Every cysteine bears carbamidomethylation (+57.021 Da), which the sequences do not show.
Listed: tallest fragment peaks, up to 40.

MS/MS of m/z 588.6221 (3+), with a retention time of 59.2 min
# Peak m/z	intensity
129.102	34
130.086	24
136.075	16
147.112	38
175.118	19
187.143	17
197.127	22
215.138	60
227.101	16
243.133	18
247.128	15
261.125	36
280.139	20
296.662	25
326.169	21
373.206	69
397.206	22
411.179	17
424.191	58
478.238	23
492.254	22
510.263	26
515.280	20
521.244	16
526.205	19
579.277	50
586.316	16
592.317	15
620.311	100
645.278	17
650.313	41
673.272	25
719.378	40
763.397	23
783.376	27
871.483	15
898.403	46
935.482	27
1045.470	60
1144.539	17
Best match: AAHGSPVVFDCIHPEK
Certainty: secure, 99%
Modifications: only the fixed ones | Calculated monoisotopic mass: 1762.8461 Da | Error: -0.9 ppm | Explained intensity: 61% | Bond coverage: 10 of 15 | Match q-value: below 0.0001 | Protein match: Copine-3 (CPNE1, A0A671YEM2) | Observed mass: 1762.844 Da | Order taken from the database: A1-H3, G4-S5, C11-I12, P14-E15
Peak assignments: y1-H2O 129.102, y1-NH3 130.086, y1 147.112, int PV 197.127, int PE 227.101, b6^2 261.125, b3 280.139, y3 373.206, int CIH 411.179, b5 424.191, y4-H2O 492.254, y4 510.263, b6 521.244, int DCIH 526.205, a7 592.317, b7 620.311, b8 719.378, y6 783.376, y7 898.403, y8 1045.470, y9 1144.539

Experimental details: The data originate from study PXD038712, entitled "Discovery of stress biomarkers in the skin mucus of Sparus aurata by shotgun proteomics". Organism of origin: Sparus aurata. Sample details: material: skin mucus; treatment: hypoxia. Peptides were produced with trypsin as the protease. Mass spectrometer used: Q Exactive.